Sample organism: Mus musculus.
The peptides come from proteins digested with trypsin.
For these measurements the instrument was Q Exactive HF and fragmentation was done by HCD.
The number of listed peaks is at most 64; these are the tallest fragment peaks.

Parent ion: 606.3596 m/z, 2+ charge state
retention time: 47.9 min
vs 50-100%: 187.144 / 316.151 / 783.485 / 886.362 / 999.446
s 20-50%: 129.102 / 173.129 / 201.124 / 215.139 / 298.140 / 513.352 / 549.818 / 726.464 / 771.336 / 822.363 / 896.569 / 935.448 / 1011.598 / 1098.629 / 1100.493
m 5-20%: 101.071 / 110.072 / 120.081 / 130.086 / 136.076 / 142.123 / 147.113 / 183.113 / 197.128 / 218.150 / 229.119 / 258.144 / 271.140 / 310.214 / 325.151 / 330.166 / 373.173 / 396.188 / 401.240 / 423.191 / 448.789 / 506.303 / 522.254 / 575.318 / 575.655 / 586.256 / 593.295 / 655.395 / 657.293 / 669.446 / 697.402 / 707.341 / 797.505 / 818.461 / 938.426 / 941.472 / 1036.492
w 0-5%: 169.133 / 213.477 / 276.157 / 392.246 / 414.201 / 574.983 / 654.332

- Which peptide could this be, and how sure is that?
  * ISDLGGGVPLRK - 99%

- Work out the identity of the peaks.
  - 129.102: y1-H2O
- 130.086: y1-NH3
- 147.113: y1
- 169.133: int VP-CO
- 173.129: a2
- 183.113: b2-H2O
- 197.128: int VP
- 201.124: b2
- 229.119: int DL
- 271.140: int GGGV
- 298.140: b3-H2O
- 310.214: int VPL
- 316.151: b3
- 373.173: int SDLG
- 392.246: y8++
- 448.789: y9++
- 506.303: y10++
- 513.352: y4
- 549.818: y11++
- 669.446: y6
- 726.464: y7
- 783.485: y8
- 896.569: y9
- 1011.598: y10
- 1098.629: y11

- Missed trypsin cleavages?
  The chain stayed uncut after R11, which makes 1.

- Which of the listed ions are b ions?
  b2 and b3.

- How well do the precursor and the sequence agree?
  Calculation gives m/z 606.3590, hence an error of +1.1 ppm.

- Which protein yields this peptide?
  [Pyruvate dehydrogenase (acetyl-transferring)] kinase isozyme 3, mitochondrial (Pdk3, Q922H2), residues 285 to 296.